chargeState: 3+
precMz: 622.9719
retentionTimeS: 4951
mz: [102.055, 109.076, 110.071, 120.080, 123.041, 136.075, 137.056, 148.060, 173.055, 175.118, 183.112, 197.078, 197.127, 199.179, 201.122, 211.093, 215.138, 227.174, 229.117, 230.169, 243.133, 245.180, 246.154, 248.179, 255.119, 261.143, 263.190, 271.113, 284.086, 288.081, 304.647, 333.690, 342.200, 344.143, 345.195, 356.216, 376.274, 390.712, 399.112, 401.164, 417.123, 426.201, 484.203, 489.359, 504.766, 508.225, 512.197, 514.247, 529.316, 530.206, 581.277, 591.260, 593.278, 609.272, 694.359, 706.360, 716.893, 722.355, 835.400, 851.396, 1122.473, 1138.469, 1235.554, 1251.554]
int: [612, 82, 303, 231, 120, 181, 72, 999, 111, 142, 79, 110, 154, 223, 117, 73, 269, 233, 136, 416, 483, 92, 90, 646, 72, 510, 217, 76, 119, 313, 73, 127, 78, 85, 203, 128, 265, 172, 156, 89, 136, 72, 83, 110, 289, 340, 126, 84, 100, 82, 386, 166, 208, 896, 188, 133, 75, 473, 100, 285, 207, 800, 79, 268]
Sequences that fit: {"(tmt)-DM(diox)TLEGDDLILEIE": "90%"}
Elemental formula: C76[13C]4H132N15[15N]O32S | Bond coverage: 9 of 13 | Order taken from the database: G6-D8, I10-E12
Fragment assignments:
- 148.06: y1
- 609.27: b3
- 1138.47: b8
- 102.06: Imm-E
- 261.14: y2
- 243.13: y2-H2O
- 722.36: b4
- 230.17: intact tag
- 581.28: a3
- 508.23: b2
- 288.08: internal GDD
- 851.40: b5
- 215.14: internal TL
- 1251.55: b9
- 227.17: internal LI
- 199.18: internal LI-CO
- 345.20: b1
- 694.36: a4
- 591.26: b3-H2O
- 197.13: internal TL-H2O
- 417.12: internal EGDD
- 229.12: internal DL
- 356.22: internal ILE
- 201.12: internal DL-CO
- 173.06: internal GD
- 401.16: internal GDDL
- 344.14: internal DDL
- 342.20: internal DLI

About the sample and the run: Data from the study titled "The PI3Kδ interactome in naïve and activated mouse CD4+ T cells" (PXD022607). The sample is from Mus musculus. Sample conditions: material: CD4+ T cell blasts; extract: streptavidin affinity purification; mixed: p110δ-AviTag vs control pull-down, unstimulated vs TCR-stimulated. Protease used: trypsin. Tandem mass spectra were obtained on Q Exactive Plus by means of HCD fragmentation.